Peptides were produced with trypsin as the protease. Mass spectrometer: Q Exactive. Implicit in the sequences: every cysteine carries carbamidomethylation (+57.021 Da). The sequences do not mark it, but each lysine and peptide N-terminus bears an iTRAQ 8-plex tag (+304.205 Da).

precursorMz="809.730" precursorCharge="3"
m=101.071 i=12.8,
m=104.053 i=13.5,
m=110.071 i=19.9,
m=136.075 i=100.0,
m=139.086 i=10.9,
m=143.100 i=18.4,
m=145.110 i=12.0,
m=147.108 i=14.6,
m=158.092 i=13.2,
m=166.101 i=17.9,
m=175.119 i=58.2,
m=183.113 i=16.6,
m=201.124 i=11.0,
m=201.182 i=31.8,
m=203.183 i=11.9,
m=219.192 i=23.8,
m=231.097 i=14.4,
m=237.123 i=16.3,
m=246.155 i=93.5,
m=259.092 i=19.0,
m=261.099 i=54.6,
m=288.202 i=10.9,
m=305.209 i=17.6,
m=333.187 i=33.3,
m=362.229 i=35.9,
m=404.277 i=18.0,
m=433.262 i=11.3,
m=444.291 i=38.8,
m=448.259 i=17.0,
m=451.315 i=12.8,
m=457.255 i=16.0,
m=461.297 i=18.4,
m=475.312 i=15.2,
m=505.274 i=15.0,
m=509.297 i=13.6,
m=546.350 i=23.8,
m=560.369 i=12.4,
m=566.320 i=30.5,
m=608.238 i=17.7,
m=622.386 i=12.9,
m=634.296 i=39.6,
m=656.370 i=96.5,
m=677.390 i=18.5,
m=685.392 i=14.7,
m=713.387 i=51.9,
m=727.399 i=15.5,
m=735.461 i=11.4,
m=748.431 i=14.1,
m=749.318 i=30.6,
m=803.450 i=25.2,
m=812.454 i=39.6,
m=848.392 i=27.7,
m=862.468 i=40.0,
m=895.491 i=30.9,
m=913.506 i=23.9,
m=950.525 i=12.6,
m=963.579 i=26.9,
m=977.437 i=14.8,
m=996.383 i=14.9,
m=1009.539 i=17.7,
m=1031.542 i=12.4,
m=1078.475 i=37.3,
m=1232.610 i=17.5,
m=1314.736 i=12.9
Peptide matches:
  GFGFVTMTNYEEAAMAIASL (prob. 80%)
  anything else (prob. 20%)
Observed mass: 2426.168 Da
What each peak is: imm. M 104.053, imm. Y 136.075, y2-H2O 201.124, cleaved tag 305.209, b1 362.229, b2 509.297, b3 566.320, a4 685.392, b4 713.387, b5 812.454, b6-H2O 895.491, b6 913.506